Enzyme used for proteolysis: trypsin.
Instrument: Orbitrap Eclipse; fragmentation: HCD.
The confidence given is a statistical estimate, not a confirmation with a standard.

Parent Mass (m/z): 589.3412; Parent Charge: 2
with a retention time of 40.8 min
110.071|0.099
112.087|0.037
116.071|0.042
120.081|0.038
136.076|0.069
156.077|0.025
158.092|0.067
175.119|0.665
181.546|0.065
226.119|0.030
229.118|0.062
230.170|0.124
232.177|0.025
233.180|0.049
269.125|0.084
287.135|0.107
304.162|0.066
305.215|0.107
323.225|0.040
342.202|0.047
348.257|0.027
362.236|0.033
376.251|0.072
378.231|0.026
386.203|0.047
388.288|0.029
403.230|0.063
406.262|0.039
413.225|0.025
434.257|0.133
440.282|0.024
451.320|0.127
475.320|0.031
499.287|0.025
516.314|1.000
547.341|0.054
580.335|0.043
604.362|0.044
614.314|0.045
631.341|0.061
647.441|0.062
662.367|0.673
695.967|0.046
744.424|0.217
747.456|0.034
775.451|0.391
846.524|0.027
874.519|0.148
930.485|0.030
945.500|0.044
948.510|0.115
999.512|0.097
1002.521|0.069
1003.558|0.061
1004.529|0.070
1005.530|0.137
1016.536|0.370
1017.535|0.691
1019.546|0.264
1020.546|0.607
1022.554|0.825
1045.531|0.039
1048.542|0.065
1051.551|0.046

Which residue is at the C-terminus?
It is arginine (R).

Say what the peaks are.
y1 175.119; y2 304.162; y3 403.230; y4 516.314; y5 631.341; y6 744.424; b1 434.257; b2 547.341; b3 662.367; b4 775.451; b5 874.519; b6 1003.558; y1-NH3 158.092; y2-NH3 287.135; y3-NH3 386.203; y4-NH3 499.287; y5-NH3 614.314; a1 406.262; a4 747.456; a5 846.524; p-H2O++ 580.335; LD internal 229.118; LDL internal 342.202; immonium R-NH3 112.087; intact tag 305.215

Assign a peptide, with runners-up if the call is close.
[+304.2071]-ELDLVER (high, 99%)

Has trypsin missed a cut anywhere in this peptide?
No missed cleavages.

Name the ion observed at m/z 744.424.
Ion y6 is the peak at m/z 744.424: the last 6 residues (LDLVER), charge 1+.

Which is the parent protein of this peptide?
Protein piccolo (Pclo, Q9QYX7), residues 3697 to 3703.